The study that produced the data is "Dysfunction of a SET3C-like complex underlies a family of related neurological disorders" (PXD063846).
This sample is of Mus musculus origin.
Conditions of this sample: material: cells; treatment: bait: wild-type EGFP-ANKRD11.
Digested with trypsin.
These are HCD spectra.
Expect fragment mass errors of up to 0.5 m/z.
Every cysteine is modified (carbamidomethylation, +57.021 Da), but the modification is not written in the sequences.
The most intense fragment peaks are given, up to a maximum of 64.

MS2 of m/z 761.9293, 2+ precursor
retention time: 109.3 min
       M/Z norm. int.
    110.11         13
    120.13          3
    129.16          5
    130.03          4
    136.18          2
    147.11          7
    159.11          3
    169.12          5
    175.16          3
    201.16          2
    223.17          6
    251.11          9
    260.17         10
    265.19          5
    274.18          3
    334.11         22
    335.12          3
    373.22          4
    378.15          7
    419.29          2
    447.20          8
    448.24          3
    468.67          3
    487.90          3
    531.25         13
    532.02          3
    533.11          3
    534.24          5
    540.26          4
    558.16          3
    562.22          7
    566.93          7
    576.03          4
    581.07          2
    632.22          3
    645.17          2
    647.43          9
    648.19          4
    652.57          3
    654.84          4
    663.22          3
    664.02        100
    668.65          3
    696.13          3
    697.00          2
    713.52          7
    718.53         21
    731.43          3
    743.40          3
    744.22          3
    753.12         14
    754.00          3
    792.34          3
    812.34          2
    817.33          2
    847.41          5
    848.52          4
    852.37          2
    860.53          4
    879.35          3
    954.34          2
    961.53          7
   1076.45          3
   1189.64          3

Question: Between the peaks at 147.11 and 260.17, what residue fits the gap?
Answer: For a gap of 113.06, the match is leucine or isoleucine (L/I), with residue mass 113.08.

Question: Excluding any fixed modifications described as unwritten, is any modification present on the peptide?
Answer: None.

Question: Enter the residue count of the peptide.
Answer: 14 residues.

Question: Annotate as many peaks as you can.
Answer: 147.11 y1 +K, 260.17 y2 +I, 373.22 y3 +L, 531.25 y5 +SA, 731.43 y7 +SI, 860.53 y8 +E, 961.53 y9 +T, 1076.45 y10 +D, 1189.64 y11 +I, 664.02 y12 2+ +H, 334.11 b3 +PVH, 447.20 b4 +I, 562.22 b5 +D, 663.22 b6 +T, 792.34 b7 +E, 879.35 b8 +S, 129.16 y1-H2O, 169.12 a2, 419.29 a4, 534.24 a5, 753.12 p-H2O 2+, 110.11 imm(H), 448.24 b4 M+1

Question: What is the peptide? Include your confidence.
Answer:
1. PVHIDTESISALIK | 0.99

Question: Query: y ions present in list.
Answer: y1, y2, y3, y5, y7, y8, y9, y10, y11 and y12.

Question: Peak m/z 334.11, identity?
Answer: The ion observed at m/z 334.11 is b3. It represents the first 3 residues (PVH), charge 1+.

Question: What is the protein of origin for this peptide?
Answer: Sister chromatid cohesion protein PDS5 homolog B (Pds5b, Q4VA53), residues 610 to 623.